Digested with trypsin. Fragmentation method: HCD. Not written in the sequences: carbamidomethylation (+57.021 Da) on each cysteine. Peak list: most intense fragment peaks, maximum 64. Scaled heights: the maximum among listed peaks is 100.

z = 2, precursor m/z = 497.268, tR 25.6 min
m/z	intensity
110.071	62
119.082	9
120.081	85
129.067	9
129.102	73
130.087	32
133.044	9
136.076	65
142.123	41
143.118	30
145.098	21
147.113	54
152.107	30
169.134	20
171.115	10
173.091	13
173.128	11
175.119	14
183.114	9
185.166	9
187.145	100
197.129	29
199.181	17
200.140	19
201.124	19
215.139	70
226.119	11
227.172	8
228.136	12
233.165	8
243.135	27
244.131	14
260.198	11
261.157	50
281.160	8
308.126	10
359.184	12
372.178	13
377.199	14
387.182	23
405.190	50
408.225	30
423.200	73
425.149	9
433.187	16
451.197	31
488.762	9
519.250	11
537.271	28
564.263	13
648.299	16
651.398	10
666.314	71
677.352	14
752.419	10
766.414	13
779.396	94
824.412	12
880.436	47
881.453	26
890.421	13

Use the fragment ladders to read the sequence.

Precursor m/z 497.268 at 2+ works out to 992.521 Da neutral mass.

y ladder from the C-terminus, baseline water + proton = 19.018:
y1 147.113: +128.095 = K
y2 261.157: +114.044 = N
y3 408.225: +147.068 = F
y4 537.271: +129.046 = E
y5 666.314: +129.043 = E
y6 779.396: +113.082 = L/I
y7 880.436: +101.040 = T
End of the y ladder to MH+: 113.09 = L/I

The spectrum is assigned to LTIEEFNK, calculated mass 992.518 Da. Telling L from I takes more than these masses.

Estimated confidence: 99%
Ions assigned: 120.081 is imm. F, 129.102 is y1-H2O, 130.087 is y1-NH3, 147.113 is y1, 187.145 is a2, 197.129 is b2-H2O, 215.139 is b2, 243.135 is internal-IE, 244.131 is y2-NH3, 261.157 is y2, 372.178 is internal-IEE, 408.225 is y3, 488.762 is p-NH3²⁺, 519.250 is internal-IEEF, 537.271 is y4, 648.299 is y5-H2O, 666.314 is y5, 779.396 is y6, 880.436 is y7